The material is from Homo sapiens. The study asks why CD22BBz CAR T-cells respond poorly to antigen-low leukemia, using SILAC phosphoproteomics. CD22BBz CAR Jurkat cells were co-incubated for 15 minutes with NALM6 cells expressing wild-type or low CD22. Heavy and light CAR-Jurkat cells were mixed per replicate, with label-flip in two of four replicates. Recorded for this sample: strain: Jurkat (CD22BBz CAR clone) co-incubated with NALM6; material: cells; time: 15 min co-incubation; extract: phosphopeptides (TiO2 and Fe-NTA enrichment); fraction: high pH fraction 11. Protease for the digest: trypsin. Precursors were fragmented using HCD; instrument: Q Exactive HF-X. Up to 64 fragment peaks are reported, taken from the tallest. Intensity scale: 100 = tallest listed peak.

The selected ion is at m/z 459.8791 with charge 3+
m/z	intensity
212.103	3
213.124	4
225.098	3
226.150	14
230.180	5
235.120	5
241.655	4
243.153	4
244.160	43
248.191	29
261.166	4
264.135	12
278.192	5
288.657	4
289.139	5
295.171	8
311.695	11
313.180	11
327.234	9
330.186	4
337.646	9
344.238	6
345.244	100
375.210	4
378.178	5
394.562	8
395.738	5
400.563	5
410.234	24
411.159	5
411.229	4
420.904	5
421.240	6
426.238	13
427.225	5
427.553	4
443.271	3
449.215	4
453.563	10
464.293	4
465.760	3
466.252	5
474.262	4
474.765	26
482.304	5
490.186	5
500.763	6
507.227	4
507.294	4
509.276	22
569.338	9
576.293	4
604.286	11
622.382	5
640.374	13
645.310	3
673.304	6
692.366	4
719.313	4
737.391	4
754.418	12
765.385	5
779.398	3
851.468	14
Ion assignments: no ion series assigned
What it could be: none found
Neutral mass: 1376.615 Da